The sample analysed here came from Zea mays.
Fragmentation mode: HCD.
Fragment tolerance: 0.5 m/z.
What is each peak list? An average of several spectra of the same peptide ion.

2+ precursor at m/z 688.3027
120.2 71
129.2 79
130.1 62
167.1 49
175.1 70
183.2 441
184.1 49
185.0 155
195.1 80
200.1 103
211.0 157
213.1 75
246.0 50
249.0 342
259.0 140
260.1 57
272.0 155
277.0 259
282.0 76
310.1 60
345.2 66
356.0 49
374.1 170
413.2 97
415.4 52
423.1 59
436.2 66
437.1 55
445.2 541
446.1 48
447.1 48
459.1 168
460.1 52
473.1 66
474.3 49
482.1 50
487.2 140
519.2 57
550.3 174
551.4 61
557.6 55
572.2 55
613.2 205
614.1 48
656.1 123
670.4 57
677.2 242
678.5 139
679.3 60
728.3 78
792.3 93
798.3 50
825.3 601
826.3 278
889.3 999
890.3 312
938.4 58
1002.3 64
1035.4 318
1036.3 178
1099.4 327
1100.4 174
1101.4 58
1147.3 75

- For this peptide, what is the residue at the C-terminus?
  Arginine, symbol R.

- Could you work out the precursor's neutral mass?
  1374.591 Da, which is the difference m/z − 1.00728 multiplied by 2.

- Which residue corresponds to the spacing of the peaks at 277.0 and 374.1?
  The gap is 97.1, which matches proline (P), residue mass 97.1.

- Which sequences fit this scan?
  1) M(+15.99)EPLPDGSM(+15.99)NPR	secure

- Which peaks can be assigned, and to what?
    175.1 y1
  249.0 a2
  259.0 b2-H2O
  272.0 y2
  277.0 b2
  356.0 b3-H2O
  374.1 b3
  445.2 y8 2+
  459.1 a4
  487.2 b4
  550.3 y10 2+
  677.2 y6
  728.3 a7
  792.3 y7
  825.3 b8-H2O
  826.3 b8-H2O isotope
  889.3 y8
  890.3 y8 isotope
  1002.3 y9
  1099.4 y10
  1100.4 y10 isotope

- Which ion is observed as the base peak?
  At m/z 889.3 the ion is y8, which denotes the last 8 residues (PDGSMNPR), charge 1+.

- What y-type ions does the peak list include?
  y1, y2, y6, y7, y8, y9 and y10.

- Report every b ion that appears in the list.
  b2, b3 and b4.

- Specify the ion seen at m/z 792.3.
  Identity of m/z 792.3: y7 - the last 7 residues (DGSMNPR), charge 1+.